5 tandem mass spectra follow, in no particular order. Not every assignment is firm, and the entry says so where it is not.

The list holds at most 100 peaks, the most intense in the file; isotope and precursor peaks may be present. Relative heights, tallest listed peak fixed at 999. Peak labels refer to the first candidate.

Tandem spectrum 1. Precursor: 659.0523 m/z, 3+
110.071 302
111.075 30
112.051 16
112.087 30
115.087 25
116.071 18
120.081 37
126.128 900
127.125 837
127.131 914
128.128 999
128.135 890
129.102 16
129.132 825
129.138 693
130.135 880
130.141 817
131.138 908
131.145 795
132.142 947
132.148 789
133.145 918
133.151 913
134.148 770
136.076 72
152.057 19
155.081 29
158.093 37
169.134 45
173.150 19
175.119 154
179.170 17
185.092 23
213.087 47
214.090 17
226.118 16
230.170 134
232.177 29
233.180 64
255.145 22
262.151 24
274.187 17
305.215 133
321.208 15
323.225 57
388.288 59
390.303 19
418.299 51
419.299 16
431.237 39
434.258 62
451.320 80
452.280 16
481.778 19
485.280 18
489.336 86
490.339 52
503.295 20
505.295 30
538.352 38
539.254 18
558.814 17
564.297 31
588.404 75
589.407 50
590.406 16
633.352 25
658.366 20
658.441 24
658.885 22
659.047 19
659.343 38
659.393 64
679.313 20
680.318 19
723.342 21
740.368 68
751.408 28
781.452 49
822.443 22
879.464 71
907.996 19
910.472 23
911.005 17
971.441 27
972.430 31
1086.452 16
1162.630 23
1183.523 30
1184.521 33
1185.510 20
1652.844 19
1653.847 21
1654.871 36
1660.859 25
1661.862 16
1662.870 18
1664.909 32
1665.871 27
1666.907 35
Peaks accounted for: y1 +K[TMTpro] = 451.320 | y2 +S = 538.352 | y4 +GW = 781.452 | b1 +[TMTpro]-E = 434.258 | b2 +A = 505.295 | b3 +Q = 633.352 | whole tag = 305.215 | reporter = 126.128 | reporter = 127.125 | reporter = 127.131 | reporter = 128.128 | reporter = 128.135 | reporter = 129.132 | reporter = 129.138 | reporter = 130.135 | reporter = 130.141 | reporter = 131.138 | reporter = 131.145 | reporter = 132.142 | reporter = 132.148 | reporter = 133.145 | reporter = 133.151 | reporter = 134.148
Hits:
1) [TMTpro]-EAQK[TMTpro]EGWSK[TMTpro] [0.90]
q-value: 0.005
Protein match: Elongation factor Ts, mitochondrial (TSFM, P43897)

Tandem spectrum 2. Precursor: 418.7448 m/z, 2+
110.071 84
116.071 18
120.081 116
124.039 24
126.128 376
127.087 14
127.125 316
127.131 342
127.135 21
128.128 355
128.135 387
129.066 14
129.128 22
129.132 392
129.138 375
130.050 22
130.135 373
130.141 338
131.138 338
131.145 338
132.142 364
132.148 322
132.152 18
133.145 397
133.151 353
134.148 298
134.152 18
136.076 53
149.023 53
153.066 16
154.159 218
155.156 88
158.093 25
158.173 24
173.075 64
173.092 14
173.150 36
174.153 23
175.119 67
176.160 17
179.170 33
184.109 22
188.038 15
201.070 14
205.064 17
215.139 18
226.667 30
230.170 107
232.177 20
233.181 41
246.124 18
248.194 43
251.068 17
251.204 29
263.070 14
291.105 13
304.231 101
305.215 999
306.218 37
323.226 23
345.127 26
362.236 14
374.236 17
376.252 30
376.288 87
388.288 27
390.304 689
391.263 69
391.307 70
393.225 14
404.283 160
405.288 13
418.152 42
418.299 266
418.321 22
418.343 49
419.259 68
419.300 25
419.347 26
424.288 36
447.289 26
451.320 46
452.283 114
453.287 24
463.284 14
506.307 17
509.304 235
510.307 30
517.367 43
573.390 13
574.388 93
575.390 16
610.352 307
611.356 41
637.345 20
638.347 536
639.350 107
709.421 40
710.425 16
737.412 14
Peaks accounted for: -
Hits: unknown

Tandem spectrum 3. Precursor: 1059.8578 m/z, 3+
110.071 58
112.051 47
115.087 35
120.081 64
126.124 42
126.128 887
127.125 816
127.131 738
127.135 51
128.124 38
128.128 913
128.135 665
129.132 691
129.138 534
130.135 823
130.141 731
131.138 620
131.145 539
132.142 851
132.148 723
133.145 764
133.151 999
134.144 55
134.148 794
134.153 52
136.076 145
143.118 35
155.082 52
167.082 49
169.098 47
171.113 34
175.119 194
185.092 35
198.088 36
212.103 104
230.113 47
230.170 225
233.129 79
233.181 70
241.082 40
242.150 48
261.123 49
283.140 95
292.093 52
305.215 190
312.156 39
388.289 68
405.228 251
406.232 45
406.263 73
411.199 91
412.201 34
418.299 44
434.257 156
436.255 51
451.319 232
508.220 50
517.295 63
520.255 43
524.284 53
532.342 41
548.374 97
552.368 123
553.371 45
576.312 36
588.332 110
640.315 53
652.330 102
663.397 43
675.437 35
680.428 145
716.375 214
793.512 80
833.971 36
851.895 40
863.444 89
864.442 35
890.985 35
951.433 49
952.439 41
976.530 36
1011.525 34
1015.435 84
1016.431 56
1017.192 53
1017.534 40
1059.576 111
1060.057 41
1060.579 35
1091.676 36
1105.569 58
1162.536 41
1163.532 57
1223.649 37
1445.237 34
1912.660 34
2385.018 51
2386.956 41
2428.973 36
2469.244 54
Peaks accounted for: -
Hits: not identified

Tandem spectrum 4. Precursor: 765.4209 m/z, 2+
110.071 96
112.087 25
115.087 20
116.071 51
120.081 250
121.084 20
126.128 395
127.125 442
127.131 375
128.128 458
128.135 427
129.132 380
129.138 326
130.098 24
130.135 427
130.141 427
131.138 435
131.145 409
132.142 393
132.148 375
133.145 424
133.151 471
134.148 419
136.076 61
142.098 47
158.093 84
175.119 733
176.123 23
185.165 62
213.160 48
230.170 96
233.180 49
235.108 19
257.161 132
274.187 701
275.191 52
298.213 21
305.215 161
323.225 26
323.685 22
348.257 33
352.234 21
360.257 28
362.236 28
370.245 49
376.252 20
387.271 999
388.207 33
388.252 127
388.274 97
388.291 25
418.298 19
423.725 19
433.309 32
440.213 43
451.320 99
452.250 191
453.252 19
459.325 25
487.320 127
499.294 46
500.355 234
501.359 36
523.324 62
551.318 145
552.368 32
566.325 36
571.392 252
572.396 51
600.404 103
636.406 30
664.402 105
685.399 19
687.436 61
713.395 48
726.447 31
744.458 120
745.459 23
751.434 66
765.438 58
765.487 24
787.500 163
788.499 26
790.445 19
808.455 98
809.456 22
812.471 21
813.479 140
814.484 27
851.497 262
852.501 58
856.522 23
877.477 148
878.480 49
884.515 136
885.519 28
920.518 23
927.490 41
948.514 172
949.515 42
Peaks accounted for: -
Hits: none found

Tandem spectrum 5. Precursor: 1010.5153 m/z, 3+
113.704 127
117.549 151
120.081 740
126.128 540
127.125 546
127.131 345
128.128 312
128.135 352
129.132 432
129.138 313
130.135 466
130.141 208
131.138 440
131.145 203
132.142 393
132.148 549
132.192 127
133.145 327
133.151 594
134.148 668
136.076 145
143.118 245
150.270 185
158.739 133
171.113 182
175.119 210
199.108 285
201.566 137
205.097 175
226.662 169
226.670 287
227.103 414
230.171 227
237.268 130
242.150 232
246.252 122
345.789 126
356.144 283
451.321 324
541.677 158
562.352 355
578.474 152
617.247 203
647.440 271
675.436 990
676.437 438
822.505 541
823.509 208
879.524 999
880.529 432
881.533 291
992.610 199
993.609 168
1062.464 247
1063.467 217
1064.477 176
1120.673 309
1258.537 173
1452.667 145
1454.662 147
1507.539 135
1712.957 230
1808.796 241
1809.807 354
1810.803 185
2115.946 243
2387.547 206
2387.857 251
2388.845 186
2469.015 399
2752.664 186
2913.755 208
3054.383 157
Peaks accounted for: -
Hits: none found

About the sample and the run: Organism(s): Homo sapiens. Conditions of this sample: strain: LNCaP; material: nuclear lysate. Cleaved with trypsin. Instrument used: Orbitrap Exploris 480. Fragmentation used: HCD.